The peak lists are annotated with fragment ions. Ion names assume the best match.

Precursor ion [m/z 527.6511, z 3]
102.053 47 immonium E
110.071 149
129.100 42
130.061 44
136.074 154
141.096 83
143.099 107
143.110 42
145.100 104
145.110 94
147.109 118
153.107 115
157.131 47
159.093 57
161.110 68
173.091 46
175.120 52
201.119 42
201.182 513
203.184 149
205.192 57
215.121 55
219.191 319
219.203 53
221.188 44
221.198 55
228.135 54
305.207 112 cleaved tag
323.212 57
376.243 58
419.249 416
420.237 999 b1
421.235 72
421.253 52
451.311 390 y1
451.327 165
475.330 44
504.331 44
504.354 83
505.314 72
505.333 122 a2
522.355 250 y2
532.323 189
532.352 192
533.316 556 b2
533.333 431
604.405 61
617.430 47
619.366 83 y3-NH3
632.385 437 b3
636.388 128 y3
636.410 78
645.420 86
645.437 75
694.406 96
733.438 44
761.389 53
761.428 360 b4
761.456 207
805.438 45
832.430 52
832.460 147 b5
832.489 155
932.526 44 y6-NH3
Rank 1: (+304.21)-DIVEALNAK(+304.21)
ID confidence: 99%
Chemical formula: C56[13C]14H121N17[15N]2O21; Calculated mass: 1579.9395 Da; Precursor error: -5.1 ppm; Share of listed intensity explained: 40%

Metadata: Organism(s): Arachis hypogaea. Experimental condition: run type: fraction series; material: shell; extract: high-pH reversed-phase peptide fraction; itraq channels: mixed treatment conditions. Digested with trypsin. MS used: TripleTOF 5600.